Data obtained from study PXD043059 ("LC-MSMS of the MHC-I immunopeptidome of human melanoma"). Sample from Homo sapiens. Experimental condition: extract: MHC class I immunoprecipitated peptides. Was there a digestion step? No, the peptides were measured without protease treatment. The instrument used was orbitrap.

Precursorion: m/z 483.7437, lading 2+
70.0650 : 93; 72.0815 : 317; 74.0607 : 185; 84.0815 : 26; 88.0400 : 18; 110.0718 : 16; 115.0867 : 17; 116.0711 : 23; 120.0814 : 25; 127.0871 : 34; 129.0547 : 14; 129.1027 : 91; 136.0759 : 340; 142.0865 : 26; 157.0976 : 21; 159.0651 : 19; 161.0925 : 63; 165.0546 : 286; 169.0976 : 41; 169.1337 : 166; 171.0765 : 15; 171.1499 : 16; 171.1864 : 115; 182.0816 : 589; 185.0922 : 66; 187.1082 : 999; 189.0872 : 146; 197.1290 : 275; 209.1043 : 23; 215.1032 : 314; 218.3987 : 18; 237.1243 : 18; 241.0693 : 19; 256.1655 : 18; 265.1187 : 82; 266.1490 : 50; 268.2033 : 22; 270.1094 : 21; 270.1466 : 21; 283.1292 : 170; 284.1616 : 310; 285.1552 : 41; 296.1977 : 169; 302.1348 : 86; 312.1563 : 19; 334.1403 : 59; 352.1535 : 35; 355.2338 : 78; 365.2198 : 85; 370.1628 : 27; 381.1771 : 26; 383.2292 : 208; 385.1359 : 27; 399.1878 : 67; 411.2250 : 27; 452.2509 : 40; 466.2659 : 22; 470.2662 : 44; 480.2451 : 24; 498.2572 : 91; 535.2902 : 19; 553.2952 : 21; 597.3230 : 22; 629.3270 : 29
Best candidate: DVSPVVSTY - near certain
Mods: none
Calculated mass: 965.4706 Da
Share of listed intensity explained: 78%
Bonds covered: 7 of 8
Protein match: MAP7 domain-containing protein 3 (MAP7D3, Q8IWC1)
Taxon: Homo sapiens
Assignments:
- P immonium, 70.0650
- V immonium, 72.0815
- T immonium, 74.0607
- a1, 88.0400
- Y immonium, 136.0759
- int(SP-CO), 157.0976
- int(ST-CO), 161.0925
- int(PV-CO), 169.1337
- int(ST-H2O), 171.0765
- y1, 182.0816
- int(SP), 185.0922
- a2, 187.1082
- int(ST), 189.0872
- int(PV), 197.1290
- b2, 215.1032
- y2-H2O, 265.1187
- int(VSP-H2O), 266.1490
- y2, 283.1292
- int(VSP), 284.1616
- int(PVV), 296.1977
- b3, 302.1348
- y3-H2O, 352.1535
- y3, 370.1628
- b4-H2O, 381.1771
- int(VSPV), 383.2292
- b4, 399.1878
- b5-H2O, 480.2451
- b5, 498.2572
- b6, 597.3230